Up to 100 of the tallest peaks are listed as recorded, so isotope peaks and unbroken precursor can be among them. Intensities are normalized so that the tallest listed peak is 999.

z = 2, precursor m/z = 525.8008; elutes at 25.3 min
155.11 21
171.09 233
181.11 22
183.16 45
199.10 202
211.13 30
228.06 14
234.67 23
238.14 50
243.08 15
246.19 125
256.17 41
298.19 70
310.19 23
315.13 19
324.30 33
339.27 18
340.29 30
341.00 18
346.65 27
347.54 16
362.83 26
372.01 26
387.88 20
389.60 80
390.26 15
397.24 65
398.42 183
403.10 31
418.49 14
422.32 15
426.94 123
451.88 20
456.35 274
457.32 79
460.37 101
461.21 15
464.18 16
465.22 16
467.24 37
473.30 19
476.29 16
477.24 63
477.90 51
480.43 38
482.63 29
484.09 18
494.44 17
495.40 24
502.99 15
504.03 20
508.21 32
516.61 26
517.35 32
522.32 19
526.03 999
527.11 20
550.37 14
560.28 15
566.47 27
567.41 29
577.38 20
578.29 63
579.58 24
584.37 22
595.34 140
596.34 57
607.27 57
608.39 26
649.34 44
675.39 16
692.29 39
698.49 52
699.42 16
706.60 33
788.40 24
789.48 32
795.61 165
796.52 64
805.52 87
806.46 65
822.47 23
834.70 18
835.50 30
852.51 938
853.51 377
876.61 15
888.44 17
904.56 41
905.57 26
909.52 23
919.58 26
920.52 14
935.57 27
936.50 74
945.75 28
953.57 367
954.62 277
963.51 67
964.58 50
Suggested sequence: PTGPNQPIVK
Est. probability: 99%
Mods: none
Monoisotopic mass: 1049.5869 Da
Mass error: +0.1 ppm
Backbone bonds with an ion: 9 of 9
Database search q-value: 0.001
Neutral mass: 1049.587 Da
Order not shown by the fragments: none
Matched peaks: y2 246.19, y4 456.35, y5 584.37, y6 698.49, y7 795.61, y7++ 398.42, y8 852.51, y8++ 426.94, y9 953.57, b2 199.10, b3 256.17, b5 467.24, b6 595.34, b7 692.29, b8 805.52, b9 904.56, y8-NH3 835.50, y9-H2O 935.57, y9-NH3 936.50, b2-H2O 181.11, b3-H2O 238.14, b6-H2O 577.38, b6-NH3 578.29, b8-NH3 788.40, a2 171.09, y4 13C 457.32, b6 13C 596.34, y6 13C 699.42, y7 13C 796.52, y8 13C 853.51, b9 13C 905.57, y9 13C 954.62

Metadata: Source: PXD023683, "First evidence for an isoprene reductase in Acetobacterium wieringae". Sample conditions: organism: enrichment culture (Acetobacterium wieringae and Comamonas sp.); material: cells; medium: H2/bicarbonate minimal medium; treatment: isoprene; time: 10 days. Peptides were generated by digestion with trypsin. Spectra from Orbitrap Fusion Lumos, fragmentation method HCD. Fragments were measured at unit resolution, so match them within 0.5 m/z.